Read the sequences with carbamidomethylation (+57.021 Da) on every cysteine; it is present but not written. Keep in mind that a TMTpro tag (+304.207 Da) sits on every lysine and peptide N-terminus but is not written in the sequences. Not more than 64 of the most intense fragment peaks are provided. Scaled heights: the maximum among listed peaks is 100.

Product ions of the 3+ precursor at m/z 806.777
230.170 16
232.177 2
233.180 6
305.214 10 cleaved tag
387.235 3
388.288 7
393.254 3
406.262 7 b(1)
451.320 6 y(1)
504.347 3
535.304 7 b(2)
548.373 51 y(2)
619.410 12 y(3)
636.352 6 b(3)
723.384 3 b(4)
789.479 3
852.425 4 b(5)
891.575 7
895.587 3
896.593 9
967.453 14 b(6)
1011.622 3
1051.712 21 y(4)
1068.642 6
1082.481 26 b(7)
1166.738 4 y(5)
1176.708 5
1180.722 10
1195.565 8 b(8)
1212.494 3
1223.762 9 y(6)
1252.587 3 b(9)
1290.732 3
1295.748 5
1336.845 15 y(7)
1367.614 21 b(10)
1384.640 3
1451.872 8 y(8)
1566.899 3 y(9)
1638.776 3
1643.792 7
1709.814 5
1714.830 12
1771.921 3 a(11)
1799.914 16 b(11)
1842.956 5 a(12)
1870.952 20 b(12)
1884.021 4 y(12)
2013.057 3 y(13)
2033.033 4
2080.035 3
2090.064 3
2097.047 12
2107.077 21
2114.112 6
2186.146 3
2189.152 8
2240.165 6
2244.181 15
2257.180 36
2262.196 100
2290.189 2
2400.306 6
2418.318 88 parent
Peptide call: TETSEDDLGDKAPK
Posterior probability: 0.99
PTMs: only the fixed ones; Elemental formula: C85[13C]21H175N19[15N]6O37; Share of listed intensity explained: 52%; Cleavages seen: 13 of 13; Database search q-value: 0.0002; Precursor neutral mass: 2417.309 Da

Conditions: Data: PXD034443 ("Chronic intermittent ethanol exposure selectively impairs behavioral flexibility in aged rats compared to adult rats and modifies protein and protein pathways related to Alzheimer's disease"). Organism: Rattus norvegicus. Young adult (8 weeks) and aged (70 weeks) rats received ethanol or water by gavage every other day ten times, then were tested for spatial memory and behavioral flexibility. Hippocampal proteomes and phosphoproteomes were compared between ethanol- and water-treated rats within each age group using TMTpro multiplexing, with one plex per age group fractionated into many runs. Sample details: material: hippocampus; time: young adult (8 weeks old at start); tmt mix: ethanol gavage and water gavage rats; fraction: 16. Proteolytic enzyme: trypsin. The spectra were recorded on Q Exactive HF.